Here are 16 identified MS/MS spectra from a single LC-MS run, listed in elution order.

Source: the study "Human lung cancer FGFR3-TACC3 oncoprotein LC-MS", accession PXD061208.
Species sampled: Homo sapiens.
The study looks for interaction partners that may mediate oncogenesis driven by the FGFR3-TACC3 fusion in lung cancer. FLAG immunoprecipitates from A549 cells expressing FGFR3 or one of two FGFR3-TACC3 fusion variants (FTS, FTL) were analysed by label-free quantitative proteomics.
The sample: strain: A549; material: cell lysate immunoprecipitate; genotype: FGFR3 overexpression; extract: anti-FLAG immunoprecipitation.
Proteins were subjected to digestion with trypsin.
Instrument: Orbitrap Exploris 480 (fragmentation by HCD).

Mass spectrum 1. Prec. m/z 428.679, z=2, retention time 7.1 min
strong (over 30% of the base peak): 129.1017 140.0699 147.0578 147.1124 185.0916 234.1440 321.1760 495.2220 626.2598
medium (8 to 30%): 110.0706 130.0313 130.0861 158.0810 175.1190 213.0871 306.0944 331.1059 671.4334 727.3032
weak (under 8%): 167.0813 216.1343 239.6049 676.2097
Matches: {"ETMC[+71.0371]SSK": 0.90}
Annotated peaks: 495.2220: y4; 321.1760: y3; 626.2598: y5; 129.1017: y1-18; 234.1440: y2; 147.1124: y1; 130.0861: y1-17; 213.0871: b2-18; 306.0944: internal-MC[+71.0371]; 727.3032: y6; 216.1343: y2-18

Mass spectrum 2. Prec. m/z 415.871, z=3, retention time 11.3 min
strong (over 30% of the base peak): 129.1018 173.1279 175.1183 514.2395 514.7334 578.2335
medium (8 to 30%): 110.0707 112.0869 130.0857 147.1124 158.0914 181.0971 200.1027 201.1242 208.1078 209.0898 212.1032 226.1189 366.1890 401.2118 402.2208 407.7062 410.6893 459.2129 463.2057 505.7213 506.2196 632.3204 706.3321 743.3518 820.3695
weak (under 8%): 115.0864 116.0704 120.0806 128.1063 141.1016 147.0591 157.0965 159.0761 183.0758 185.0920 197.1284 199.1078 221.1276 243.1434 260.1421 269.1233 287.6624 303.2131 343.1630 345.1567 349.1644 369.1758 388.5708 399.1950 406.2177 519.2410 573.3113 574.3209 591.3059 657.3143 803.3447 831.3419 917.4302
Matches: {"TVQPNKDNC[+71.0371]R": 0.90}
Annotated peaks: 173.1279: a2; 175.1183: y1; 514.7334: y8-17^2; 514.2395: y8-18^2; 578.2335: y4; 459.2129: y7^2; 463.2057: y3; 820.3695: y6; 201.1242: b2; 706.3321: y5; 158.0914: y1-17; 410.6893: y6^2; 226.1189: internal-QP; 112.0869: imm R-17; 212.1032: internal-PN; 917.4302: y7; 345.1567: y5-17^2; 803.3447: y6-17; 243.1434: internal-NK; 349.1644: y2

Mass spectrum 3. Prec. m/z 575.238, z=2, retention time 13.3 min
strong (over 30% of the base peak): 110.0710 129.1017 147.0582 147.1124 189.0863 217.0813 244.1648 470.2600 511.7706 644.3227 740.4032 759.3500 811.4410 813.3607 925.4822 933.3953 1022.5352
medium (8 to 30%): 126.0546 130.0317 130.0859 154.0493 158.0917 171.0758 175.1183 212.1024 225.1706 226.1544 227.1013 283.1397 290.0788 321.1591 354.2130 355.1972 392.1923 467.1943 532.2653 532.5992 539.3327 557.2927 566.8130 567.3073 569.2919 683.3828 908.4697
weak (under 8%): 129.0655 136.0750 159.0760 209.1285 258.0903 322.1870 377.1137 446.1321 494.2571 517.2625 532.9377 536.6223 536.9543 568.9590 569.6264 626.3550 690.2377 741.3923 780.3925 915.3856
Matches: {"SEC[+71.0371]DSSPEPK": 0.90}
Annotated peaks: 244.1648: y2; 189.0863: a2; 933.3953: y8; 129.1017: y1-18; 759.3500: y7; 644.3227: y6; 217.0813: b2; 470.2600: y4; 147.1124: y1; 557.2927: y5; 130.0859: y1-17; 355.1972: y3-18; 915.3856: y8-18; 377.1137: internal-C[+71.0371]DS
Probable co-eluting peptide: KPNAGGSPAPVR (2+, m/z 575.82): 175.1183: y1; 226.1544: b2; 539.3327: y5; 683.3828: y7; 740.4032: y8; 780.3925: b9; 811.4410: y9; 925.4822: y10; 1022.5352: y11

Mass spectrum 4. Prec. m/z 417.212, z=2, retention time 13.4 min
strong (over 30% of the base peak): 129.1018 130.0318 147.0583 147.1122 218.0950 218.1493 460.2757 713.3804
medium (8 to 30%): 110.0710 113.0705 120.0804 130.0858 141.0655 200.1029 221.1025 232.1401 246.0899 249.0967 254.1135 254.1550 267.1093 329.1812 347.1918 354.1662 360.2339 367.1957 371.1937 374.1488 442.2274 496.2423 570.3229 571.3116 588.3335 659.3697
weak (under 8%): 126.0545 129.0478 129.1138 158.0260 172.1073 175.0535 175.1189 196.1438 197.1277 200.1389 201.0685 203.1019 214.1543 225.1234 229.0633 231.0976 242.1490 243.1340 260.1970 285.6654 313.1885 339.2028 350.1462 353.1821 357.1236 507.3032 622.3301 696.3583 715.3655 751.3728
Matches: {"C[+71.0371]AQIEAK": 0.90}
Annotated peaks: 129.1018: y1-18; 147.0583: a1; 218.1493: y2; 218.0950: a2; 147.1122: y1; 460.2757: y4; 571.3116: y5-17; 659.3697: y6; 329.1812: y3-18; 588.3335: y5; 347.1918: y3; 374.1488: b3; 130.0858: y1-17; 246.0899: b2; 570.3229: y5-18; 200.1029: internal-AQ; 442.2274: internal-AQIE; 371.1937: internal-QIE; 200.1389: y2-18; 243.1340: internal-IE; 214.1543: internal-QI-28; 357.1236: b3-17; 225.1234: internal-IE-18; 353.1821: internal-QIE-18; 285.6654: y5-18^2; 242.1490: internal-QI; 172.1073: internal-AQ-28; 313.1885: internal-AQI

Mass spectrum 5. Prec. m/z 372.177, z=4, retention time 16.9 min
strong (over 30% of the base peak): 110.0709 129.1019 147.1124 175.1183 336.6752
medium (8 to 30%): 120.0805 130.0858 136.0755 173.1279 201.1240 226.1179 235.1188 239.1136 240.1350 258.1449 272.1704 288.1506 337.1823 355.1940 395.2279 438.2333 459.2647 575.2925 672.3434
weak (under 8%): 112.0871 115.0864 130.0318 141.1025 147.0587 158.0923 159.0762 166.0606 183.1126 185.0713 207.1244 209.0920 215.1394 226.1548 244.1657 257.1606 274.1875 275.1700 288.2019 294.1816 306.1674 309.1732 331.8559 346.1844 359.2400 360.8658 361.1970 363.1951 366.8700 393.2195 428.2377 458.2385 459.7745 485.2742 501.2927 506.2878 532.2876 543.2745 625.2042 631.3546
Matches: {"NTHC[+71.0371]SSLPHYQK": 0.90}
Annotated peaks: 129.1019: y1-18; 110.0709: imm H; 336.6752: y5^2; 147.1124: y1; 130.0858: y1-17; 672.3434: y5; 575.2925: y4; 136.0755: imm Y; 438.2333: y3; 288.1506: y4^2; 258.1449: y2-17; 257.1606: y2-18; 275.1700: y2; 393.2195: y6^2
Probable co-eluting peptide: NKEIVHTFK (3+, m/z 372.54): 294.1816: y2; 395.2279: y3; 485.2742: b4; 532.2876: y4; 631.3546: y5

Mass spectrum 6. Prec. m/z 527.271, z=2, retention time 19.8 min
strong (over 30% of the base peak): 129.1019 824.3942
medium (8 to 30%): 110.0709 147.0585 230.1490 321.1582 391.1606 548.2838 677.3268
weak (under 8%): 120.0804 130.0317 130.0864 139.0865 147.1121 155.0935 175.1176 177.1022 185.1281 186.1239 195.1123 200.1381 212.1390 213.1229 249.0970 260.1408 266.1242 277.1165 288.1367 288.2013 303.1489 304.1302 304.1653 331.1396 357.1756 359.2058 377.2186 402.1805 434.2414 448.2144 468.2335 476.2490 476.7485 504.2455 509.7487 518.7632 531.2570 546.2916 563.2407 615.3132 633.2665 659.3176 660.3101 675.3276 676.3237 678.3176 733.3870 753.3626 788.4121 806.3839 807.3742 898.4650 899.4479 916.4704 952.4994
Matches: {"TKFENLC[+71.0371]K": 0.90}
Annotated peaks: 129.1019: y1-18; 824.3942: y6; 321.1582: y2; 677.3268: y5; 230.1490: b2; 391.1606: internal-FEN; 548.2838: y4; 147.1121: y1; 476.7485: y7^2; 434.2414: y3; 212.1390: b2-18; 130.0864: y1-17; 377.2186: b3; 504.2455: internal-FENL; 120.0804: imm F; 277.1165: internal-FE; 468.2335: y7-17^2; 213.1229: b2-17; 303.1489: y2-18; 807.3742: y6-17; 659.3176: y5-18; 357.1756: internal-ENL; 304.1302: y2-17; 359.2058: b3-18; 518.7632: precursor-17^2; 733.3870: b6; 402.1805: internal-NLC[+71.0371]; 531.2570: y4-17; 806.3839: y6-18; 288.1367: internal-LC[+71.0371]; 260.1408: internal-LC[+71.0371]-28

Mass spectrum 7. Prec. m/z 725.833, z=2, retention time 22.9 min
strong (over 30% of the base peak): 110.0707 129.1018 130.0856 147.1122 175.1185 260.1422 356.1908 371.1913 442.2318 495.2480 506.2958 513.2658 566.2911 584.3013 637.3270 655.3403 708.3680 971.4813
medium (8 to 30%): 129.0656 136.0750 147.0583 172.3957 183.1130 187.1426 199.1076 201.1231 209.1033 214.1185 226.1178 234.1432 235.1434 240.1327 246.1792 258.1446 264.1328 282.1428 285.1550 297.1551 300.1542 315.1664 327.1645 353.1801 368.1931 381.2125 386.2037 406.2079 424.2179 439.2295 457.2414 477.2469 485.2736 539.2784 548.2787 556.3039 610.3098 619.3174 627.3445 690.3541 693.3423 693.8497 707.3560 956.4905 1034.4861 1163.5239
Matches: {"LC[+71.0371]EDQNGNPYVK": 0.90}
Annotated peaks: 129.1018: y1-18; 147.1122: y1; 506.2958: y4; 260.1422: a2; 130.0856: y1-17; 1034.4861: y9; 1163.5239: y10; 136.0750: imm Y; 246.1792: y2

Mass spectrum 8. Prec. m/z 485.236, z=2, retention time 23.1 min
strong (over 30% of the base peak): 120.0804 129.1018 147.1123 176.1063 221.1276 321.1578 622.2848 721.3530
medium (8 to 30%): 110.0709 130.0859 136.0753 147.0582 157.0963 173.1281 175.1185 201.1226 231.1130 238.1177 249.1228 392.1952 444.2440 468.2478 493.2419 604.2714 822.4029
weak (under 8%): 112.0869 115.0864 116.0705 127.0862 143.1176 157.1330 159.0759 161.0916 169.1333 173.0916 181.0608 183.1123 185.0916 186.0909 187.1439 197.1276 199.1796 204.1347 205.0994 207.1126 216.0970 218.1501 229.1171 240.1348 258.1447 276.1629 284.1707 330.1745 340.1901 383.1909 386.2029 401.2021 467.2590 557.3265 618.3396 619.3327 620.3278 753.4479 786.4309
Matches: {"FTVETAC[+71.0371]K": 0.90}
Annotated peaks: 120.0804: imm F; 129.1018: y1-18; 221.1276: a2; 321.1578: y2; 721.3530: y6; 147.1123: y1; 622.2848: y5; 493.2419: y4; 231.1130: b2-18; 130.0859: y1-17; 201.1226: internal-TV; 173.1281: internal-TV-28; 249.1228: b2; 822.4029: y7; 604.2714: y5-18; 392.1952: y3; 238.1177: y4-18^2; 229.1171: internal-VE; 183.1123: internal-TV-18; 173.0916: internal-TA; 401.2021: internal-VETA

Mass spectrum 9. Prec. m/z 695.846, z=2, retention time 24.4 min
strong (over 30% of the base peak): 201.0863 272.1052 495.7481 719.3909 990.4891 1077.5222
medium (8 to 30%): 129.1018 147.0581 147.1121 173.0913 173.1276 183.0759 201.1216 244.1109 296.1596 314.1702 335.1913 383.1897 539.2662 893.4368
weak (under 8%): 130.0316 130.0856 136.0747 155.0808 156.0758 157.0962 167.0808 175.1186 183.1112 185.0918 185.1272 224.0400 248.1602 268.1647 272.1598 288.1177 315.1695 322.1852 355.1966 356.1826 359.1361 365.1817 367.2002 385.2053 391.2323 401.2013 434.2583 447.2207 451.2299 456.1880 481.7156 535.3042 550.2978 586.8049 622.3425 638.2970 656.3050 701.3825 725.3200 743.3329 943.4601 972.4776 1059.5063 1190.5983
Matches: {"EALSPC[+71.0371]PSTVSTK": 0.90}
Annotated peaks: 990.4891: y9; 719.3909: y7; 201.0863: b2; 495.7481: y9^2; 1077.5222: y10; 272.1052: internal-PC[+71.0371]; 244.1109: internal-PC[+71.0371]-28; 173.0913: a2; 893.4368: y8; 314.1702: b3; 201.1216: internal-LS; 129.1018: y1-18; 383.1897: b4-18; 296.1596: b3-18; 183.0759: b2-18; 335.1913: y3; 147.1121: y1; 539.2662: y10^2; 173.1276: internal-LS-28; 447.2207: y8^2; 401.2013: b4; 183.1112: internal-LS-18; 656.3050: internal-PC[+71.0371]PSTV; 701.3825: y7-18; 130.0856: y1-17; 359.1361: internal-SPC[+71.0371]; 185.0918: internal-SP; 972.4776: y9-18; 535.3042: y5; 434.2583: y4; 1190.5983: y11; 157.0962: internal-SP-28; 622.3425: y6; 272.1598: internal-ALS; 248.1602: y2; 456.1880: internal-SPC[+71.0371]P; 385.2053: internal-PSTV; 185.1272: internal-AL; 167.0808: internal-SP-18; 1059.5063: y10-18; 586.8049: y11-18^2

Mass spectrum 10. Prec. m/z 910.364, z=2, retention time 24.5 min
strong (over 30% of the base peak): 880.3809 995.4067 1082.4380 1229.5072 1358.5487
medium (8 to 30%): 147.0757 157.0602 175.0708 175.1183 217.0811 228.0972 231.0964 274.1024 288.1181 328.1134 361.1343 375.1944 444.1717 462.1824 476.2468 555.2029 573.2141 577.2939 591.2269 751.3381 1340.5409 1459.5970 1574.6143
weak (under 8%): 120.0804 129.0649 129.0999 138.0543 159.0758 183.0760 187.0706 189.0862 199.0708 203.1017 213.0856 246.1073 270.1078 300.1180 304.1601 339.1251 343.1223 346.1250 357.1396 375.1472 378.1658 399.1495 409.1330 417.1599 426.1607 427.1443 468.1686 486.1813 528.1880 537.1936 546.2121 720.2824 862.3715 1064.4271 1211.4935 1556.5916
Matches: {"SSADTEFSDEC[+71.0371]TTAER": 0.90}
Annotated peaks: 1082.4380: y9; 1229.5072: y10; 880.3809: y7; 1358.5487: y11; 995.4067: y8; 751.3381: y6; 228.0972: b3-18; 175.1183: y1; 1459.5970: y12; 175.0708: b2; 361.1343: b4; 577.2939: y5; 573.2141: b6-18; 157.0602: b2-18; 231.0964: internal-TE; 476.2468: y4; 217.0811: internal-DT; 375.1944: y3; 462.1824: b5; 147.0757: a2; 328.1134: internal-DTE-18; 1574.6143: y13; 444.1717: b5-18; 591.2269: b6; 274.1024: internal-SAD; 1340.5409: y11-18; 288.1181: internal-ADT; 199.0708: internal-DT-18; 304.1601: y2; 270.1078: internal-ADT-18; 1211.4935: y10-18; 346.1250: internal-DTE; 1064.4271: y9-18; 213.0856: internal-TE-18; 862.3715: y7-18; 343.1223: b4-18; 417.1599: internal-ADTE; 187.0706: internal-AD; 246.1073: b3; 120.0804: imm F; 720.2824: b7-18; 159.0758: internal-SA; 203.1017: internal-TT; 189.0862: internal-DT-28; 378.1658: internal-TEF; 375.1472: internal-SADT

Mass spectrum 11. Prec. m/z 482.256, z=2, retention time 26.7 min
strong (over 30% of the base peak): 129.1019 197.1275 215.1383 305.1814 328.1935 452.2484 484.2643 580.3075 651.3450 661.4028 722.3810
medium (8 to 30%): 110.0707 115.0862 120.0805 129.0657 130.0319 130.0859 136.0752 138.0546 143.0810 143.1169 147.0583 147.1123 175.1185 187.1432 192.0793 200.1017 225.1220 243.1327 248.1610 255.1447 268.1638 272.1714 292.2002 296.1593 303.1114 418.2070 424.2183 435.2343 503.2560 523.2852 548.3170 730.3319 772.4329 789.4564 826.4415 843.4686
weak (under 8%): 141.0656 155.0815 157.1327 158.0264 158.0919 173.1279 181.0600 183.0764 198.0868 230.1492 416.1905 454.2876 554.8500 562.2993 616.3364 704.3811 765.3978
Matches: {"C[+71.0371]QIIYPR": 0.90}
Annotated peaks: 661.4028: y5; 548.3170: y4; 175.1185: y1; 147.0583: a1; 772.4329: y6-17; 303.1114: b2; 255.1447: y2-17; 272.1714: y2; 435.2343: y3; 136.0752: imm Y; 418.2070: y3-17; 789.4564: y6; 416.1905: b3; 158.0919: y1-17
Probable co-eluting peptide: ELAAGAFGTK (2+, m/z 482.76): 147.1123: y1; 243.1327: b2; 248.1610: y2; 305.1814: y3; 452.2484: y4; 523.2852: y5; 580.3075: y6; 651.3450: y7; 722.3810: y8

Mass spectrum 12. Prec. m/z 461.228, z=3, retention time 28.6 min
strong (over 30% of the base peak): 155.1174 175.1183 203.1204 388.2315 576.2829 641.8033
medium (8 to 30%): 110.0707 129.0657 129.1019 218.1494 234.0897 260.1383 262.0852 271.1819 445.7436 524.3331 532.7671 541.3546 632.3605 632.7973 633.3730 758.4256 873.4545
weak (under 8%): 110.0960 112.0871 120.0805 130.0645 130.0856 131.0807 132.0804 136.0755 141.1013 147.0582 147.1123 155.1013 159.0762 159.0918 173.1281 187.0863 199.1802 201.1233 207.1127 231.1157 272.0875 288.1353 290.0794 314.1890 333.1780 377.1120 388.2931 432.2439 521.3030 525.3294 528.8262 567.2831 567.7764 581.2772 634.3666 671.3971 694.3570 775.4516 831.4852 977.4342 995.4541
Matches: {"VMSC[+71.0371]DSFPIRR": 0.90}
Annotated peaks: 576.2829: y9^2; 388.2315: y6^2; 641.8033: y10^2; 203.1204: a2; 175.1183: y1; 524.3331: y4-17; 532.7671: y8^2; 873.4545: y7-17; 632.7973: y10-18^2; 271.1819: y4^2; 758.4256: y6-17; 234.0897: internal-SC[+71.0371]-28; 445.7436: y7^2; 541.3546: y4; 262.0852: internal-SC[+71.0371]; 120.0805: imm F; 231.1157: b2; 377.1120: internal-SC[+71.0371]D; 112.0871: imm R-17; 775.4516: y6; 290.0794: internal-C[+71.0371]D; 567.2831: y9-18^2; 671.3971: y5-17; 314.1890: y2-17

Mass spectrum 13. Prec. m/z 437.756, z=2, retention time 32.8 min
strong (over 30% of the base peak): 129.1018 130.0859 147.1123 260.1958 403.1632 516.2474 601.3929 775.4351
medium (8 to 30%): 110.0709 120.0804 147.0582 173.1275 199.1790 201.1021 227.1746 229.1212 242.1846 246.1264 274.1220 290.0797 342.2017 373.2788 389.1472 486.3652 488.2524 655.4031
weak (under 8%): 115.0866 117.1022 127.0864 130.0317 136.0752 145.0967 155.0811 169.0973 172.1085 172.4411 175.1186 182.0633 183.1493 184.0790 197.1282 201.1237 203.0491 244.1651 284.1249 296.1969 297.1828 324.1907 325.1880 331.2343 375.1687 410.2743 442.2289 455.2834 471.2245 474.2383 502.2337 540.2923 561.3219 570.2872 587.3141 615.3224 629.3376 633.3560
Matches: {"VC[+71.0371]DLLLK": 0.90}
Annotated peaks: 775.4351: y6; 403.1632: internal-C[+71.0371]DL; 129.1018: y1-18; 147.1123: y1; 260.1958: y2; 130.0859: y1-17; 601.3929: y5; 516.2474: internal-C[+71.0371]DLL; 342.2017: internal-DLL; 246.1264: a2; 290.0797: internal-C[+71.0371]D; 486.3652: y4; 373.2788: y3; 389.1472: b3; 199.1790: internal-LL-28; 242.1846: y2-18; 227.1746: internal-LL; 274.1220: b2; 502.2337: b4; 455.2834: internal-DLLL; 474.2383: a4; 615.3224: b5

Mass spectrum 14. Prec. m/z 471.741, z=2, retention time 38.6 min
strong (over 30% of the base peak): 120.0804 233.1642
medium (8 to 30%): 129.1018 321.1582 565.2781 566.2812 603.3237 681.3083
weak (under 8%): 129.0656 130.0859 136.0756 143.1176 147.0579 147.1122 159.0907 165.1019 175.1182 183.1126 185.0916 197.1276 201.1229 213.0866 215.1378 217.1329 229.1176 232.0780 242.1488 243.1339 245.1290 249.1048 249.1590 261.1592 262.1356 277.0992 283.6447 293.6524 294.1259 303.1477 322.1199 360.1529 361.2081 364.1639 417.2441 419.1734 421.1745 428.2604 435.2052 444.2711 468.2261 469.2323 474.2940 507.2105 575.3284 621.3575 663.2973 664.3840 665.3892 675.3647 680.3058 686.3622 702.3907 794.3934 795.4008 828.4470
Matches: {"FC[+71.0371]FLVDK": 0.90}
Annotated peaks: 120.0804: imm F; 129.1018: y1-18; 294.1259: a2; 147.1122: y1; 322.1199: b2; 795.4008: y6; 262.1356: y2; 621.3575: y5; 435.2052: internal-C[+71.0371]FL; 130.0859: y1-17; 361.2081: y3; 474.2940: y4

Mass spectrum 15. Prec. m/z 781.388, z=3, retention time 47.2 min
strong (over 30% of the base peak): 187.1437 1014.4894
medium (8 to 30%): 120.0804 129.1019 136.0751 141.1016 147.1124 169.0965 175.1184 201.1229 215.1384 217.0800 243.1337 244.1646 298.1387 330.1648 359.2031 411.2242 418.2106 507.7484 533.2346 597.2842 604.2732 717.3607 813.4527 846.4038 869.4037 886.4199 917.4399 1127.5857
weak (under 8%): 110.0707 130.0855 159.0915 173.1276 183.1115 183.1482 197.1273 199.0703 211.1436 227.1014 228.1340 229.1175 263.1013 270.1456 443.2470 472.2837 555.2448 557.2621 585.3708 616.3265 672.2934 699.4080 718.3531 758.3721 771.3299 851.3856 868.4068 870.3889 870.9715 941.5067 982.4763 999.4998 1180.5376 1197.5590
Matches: {"TLDLSNNQLSEIPAELADC[+71.0371]PK": 0.90}
Annotated peaks: 1014.4894: y9; 187.1437: a2; 507.7484: y9^2; 418.2106: y3; 604.2732: y5; 846.4038: y7; 298.1387: internal-PAE; 917.4399: y8; 129.1019: y1-18; 717.3607: y6; 215.1384: b2; 244.1646: y2; 169.0965: internal-PA; 141.1016: internal-PA-28; 330.1648: b3; 886.4199: b8; 533.2346: y4; 201.1229: internal-LS; 869.4037: b8-17; 597.2842: internal-PAELAD; 1127.5857: y10; 243.1337: internal-EI; 147.1124: y1; 411.2242: internal-EIPA; 217.0800: internal-SE; 199.0703: internal-SE-18; 1197.5590: b11-18; 999.4998: b9; 443.2470: b4; 868.4068: b8-18; 197.1273: b2-18; 758.3721: b7; 183.1115: internal-LS-18; 982.4763: b9-17; 183.1482: internal-IP-28; 211.1436: internal-IP; 229.1175: internal-LD; 173.1276: internal-LS-28; 130.0855: y1-17

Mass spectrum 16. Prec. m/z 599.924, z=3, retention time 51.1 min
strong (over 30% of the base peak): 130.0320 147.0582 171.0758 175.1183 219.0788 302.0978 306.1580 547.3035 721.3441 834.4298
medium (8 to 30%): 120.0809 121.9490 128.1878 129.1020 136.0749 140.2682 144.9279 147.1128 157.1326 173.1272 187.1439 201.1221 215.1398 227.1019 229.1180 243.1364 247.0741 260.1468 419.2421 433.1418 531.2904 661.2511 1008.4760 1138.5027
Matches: {"DMGEDLEC[+71.0371]LC[+71.0371]QIMR": 0.90}
Annotated peaks: 721.3441: y5; 175.1183: y1; 219.0788: a2; 834.4298: y6; 547.3035: y4; 306.1580: y2; 302.0978: internal-GED; 201.1221: internal-DL-28; 419.2421: y3; 1008.4760: y7; 247.0741: b2; 229.1180: internal-DL; 433.1418: b4; 661.2511: b6